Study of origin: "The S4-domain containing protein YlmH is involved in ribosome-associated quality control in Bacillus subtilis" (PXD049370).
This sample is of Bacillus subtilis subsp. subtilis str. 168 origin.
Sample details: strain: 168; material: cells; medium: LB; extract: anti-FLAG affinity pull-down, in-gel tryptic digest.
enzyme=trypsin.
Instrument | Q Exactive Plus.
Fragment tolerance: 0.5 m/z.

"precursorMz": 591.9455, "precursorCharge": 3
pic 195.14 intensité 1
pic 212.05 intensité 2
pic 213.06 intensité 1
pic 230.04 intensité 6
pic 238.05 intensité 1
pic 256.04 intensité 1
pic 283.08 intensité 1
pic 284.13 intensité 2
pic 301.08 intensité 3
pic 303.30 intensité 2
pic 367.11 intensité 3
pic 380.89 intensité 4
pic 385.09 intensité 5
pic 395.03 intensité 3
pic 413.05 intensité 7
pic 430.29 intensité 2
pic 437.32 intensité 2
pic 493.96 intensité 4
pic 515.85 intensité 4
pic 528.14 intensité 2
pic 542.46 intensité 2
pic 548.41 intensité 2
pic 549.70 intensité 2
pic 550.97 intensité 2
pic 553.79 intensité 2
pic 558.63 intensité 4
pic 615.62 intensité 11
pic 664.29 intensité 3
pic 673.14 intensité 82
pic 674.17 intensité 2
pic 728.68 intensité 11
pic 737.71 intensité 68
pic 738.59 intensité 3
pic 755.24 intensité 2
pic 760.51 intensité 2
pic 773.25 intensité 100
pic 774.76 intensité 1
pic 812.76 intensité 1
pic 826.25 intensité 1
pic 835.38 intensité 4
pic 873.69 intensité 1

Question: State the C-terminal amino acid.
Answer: It is arginine (R).

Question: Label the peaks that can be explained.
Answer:
* 303.30 = y2
* 760.51 = y6
* 380.89 = y6²⁺
* 437.32 = y7²⁺
* 493.96 = y8²⁺
* 558.63 = y9²⁺
* 615.62 = y10²⁺
* 673.14 = y11²⁺
* 737.71 = y12²⁺
* 773.25 = y13²⁺
* 515.85 = y13³⁺
* 553.79 = y14³⁺
* 230.04 = b2
* 301.08 = b3
* 542.46 = y4-H2O
* 728.68 = y12-H2O²⁺
* 212.05 = b2-H2O
* 413.05 = b4-NH3

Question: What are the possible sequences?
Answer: DNAEDNEIIAEQEKR [0.99]

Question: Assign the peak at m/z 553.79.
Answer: The annotation at m/z 553.79 is y14³⁺, which stands for the last 14 residues (NAEDNEIIAEQEKR), charge 3+.

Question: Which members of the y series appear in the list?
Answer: y2, y6, y7, y8, y9, y10, y11, y12, y13 and y14.